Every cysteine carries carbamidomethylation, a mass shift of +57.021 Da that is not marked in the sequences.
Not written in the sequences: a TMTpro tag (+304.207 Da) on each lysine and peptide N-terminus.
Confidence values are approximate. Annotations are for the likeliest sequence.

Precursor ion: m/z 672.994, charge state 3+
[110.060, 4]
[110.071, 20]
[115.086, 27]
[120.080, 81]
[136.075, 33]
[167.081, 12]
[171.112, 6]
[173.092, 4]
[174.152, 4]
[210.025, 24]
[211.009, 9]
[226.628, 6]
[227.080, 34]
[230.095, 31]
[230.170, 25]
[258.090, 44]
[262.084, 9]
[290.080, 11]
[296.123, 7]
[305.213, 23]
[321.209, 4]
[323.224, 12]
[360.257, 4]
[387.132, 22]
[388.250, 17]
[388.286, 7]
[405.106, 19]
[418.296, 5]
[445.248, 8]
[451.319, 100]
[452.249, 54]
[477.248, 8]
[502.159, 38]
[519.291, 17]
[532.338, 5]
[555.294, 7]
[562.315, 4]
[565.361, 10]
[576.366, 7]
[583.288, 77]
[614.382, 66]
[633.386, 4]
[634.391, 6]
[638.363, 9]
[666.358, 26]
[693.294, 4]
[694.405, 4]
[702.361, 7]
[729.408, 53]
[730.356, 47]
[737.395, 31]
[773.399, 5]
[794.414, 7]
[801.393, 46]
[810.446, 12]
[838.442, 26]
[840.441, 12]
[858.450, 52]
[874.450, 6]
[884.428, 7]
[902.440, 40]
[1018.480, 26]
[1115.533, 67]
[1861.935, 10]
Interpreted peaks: 120.080 is imm(F), 136.075 is imm(Y), 173.092 is internal AT, 230.095 is internal PC-CO, 258.090 is internal PC, 262.084 is internal CE-CO, 290.080 is internal CE, 305.213 is cleaved tag, 387.132 is internal PCE, 405.106 is internal CED, 451.319 is y1, 452.249 is b1, 502.159 is internal PCED, 519.291 is b2-CH4SO, 555.294 is a2, 583.288 is b2, 614.382 is y2, 666.358 is b3-CH4SO, 702.361 is a3, 729.408 is y3, 730.356 is b3, 737.395 is b4-CH4SO, 773.399 is a4, 801.393 is b4, 838.442 is b5-CH4SO, 840.441 is y4-H2O, 858.450 is y4, 874.450 is a5, 884.428 is b5-H2O, 902.440 is b5, 1018.480 is y5, 1115.533 is y6
Possible identities: {"M(ox)MFATPCEDYK": "99%"}
Formula: C76[13C]14H139N15[15N]4O26S3
Monoisotopic mass: 2015.9652 Da
Intensity explained: 77%
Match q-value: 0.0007

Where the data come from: The digestion used trypsin. The mass spectrometer was Orbitrap Exploris 480. The peak lists were processed by MaxQuant, which moves fragments of known charge to their 1+ m/z.